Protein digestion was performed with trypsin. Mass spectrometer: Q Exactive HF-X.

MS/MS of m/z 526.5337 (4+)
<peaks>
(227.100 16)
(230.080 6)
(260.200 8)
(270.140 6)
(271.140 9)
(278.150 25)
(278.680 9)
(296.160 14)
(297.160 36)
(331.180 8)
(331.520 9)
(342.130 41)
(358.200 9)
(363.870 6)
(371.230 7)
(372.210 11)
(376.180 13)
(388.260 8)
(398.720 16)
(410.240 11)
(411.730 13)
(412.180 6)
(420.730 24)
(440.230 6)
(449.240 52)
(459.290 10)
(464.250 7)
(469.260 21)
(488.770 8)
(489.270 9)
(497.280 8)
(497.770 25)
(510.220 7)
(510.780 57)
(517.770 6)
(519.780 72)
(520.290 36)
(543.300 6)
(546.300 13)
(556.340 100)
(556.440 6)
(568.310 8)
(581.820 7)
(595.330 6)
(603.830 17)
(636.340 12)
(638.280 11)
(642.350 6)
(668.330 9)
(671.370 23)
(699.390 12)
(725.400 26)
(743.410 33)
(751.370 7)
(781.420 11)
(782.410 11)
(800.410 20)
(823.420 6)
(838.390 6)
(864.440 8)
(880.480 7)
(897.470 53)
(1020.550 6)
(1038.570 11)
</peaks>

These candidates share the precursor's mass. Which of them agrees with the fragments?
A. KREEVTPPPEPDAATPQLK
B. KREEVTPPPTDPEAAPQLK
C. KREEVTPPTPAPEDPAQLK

Best fit: C
Number of matched b and y ions: 7 for A, 10 for B and 18 for C.

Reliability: 99%
Matched peaks:
- y2, 260.200
- y3, 388.260
- y4, 459.290
- y5, 556.340
- y5++, 278.680
- y6, 671.370
- y7, 800.410
- y8, 897.470
- y8++, 449.240
- b5, 642.350
- b6, 743.410
- b6++, 372.210
- b7++, 420.730
- b8++, 469.260
- b9, 1038.570
- b9++, 519.780
- b10++, 568.310
- b11++, 603.830
- y3-NH3, 371.230
- y7-H2O, 782.410
- y8-H2O++, 440.230
- b6-H2O, 725.400
- b7-NH3, 823.420
- b7-H2O++, 411.730
- b9-H2O, 1020.550
- b9-H2O++, 510.780
- TPP-H2O internal, 278.150
- TPP internal, 296.160
- PED internal, 342.130
- PAQL internal, 410.240
- PPTPA internal, 464.250
- PAPED internal, 510.220
- PEDPAQ internal, 638.280